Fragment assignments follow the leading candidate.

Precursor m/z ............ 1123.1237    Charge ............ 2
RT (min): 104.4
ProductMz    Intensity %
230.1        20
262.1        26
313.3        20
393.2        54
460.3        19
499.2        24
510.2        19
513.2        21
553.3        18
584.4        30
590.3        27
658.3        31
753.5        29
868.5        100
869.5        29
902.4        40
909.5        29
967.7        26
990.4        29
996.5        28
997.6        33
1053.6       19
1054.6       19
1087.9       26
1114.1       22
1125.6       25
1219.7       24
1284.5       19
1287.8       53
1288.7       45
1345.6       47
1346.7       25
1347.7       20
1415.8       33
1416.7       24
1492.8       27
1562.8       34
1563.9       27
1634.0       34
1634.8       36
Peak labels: 658.3 -> y6, 868.5 -> y8 +PL, 1053.6 -> y9 +K[Carbamidomethyl], 1287.8 -> y11 +YA, 1415.8 -> y12 +Q, 1562.8 -> y13 +F, 1634.0 -> y14 +A, 902.4 -> y16 2+ +GI, 1087.9 -> y19 2+ +LQE, 313.3 -> b3 +ALQ, 499.2 -> b5 +EG, 753.5 -> y7-H2O, 584.4 -> a6, 1114.1 -> p-H2O 2+, 869.5 -> y8 13C, 1288.7 -> y11 13C, 1416.7 -> y12 13C, 1563.9 -> y13 13C
Possible sequences:
#1 ALQEGIAFQYAK[Carbamidomethyl]PLLAAEVR | likely
Precursor neutral mass: 2244.233 Da

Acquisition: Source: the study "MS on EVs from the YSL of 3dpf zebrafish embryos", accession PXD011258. The sample was prepared from Danio rerio. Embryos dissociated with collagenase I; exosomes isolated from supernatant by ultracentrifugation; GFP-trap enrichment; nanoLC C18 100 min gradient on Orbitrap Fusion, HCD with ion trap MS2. Sample conditions: material: extracellular vesicles. Protein cleavage by trypsin. Instrument = LTQ Orbitrap; fragmentation = HCD. Expect fragment mass errors of up to 0.5 m/z.